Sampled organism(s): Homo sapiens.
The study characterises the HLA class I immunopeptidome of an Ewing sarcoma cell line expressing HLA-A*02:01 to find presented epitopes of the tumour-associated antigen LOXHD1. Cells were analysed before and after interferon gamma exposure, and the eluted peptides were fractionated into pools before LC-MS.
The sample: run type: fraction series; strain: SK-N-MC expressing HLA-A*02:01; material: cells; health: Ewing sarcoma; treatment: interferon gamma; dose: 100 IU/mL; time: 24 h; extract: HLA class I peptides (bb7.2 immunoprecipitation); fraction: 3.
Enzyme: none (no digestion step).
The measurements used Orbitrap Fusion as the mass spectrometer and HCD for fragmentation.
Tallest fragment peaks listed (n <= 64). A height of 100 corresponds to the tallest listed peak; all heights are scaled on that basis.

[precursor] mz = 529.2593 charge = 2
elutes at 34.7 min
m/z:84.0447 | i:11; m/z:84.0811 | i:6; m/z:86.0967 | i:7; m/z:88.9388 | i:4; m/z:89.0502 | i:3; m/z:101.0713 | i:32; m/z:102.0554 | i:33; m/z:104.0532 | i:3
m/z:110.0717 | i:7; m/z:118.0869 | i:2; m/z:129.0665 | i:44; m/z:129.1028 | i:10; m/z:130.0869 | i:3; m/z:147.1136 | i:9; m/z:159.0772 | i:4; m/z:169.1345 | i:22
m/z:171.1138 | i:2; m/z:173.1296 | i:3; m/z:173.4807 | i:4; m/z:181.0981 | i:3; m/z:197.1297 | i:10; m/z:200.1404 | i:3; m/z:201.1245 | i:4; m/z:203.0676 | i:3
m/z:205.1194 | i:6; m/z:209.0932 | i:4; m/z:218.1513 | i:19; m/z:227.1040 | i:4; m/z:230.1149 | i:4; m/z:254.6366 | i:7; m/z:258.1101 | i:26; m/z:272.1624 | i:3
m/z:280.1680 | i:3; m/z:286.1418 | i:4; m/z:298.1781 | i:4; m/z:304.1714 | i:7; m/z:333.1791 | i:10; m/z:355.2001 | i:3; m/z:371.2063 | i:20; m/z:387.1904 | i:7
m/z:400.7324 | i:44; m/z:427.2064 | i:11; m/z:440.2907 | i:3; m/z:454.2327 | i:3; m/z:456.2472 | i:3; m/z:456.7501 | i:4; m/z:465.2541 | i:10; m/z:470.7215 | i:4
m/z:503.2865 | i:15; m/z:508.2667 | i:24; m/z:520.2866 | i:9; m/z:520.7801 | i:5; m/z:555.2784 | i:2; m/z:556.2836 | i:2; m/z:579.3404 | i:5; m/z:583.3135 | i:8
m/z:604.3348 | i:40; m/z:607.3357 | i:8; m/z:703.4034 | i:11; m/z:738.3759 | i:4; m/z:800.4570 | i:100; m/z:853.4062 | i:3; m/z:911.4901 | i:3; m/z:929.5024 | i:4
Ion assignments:
imm M 104.0532
imm H 110.0717
y1 118.0869
y2 205.1194
b4 2+ 254.6366
b5 2+ 304.1714
b3 371.2063
b7 2+ 427.2064
b8 2+ 470.7215
b4 508.2667
a5 579.3404
b5 607.3357
b6 738.3759
b7 853.4062
Top candidate: RVDHVMDSV - 99%
Mods: none | Formula: C43H72N14O15S | Monoisotopic mass: 1056.5022 Da | Precursor mass error: +1.7 ppm | Share of listed intensity explained: 16% | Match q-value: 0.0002 | Order not shown by the fragments: R1-D3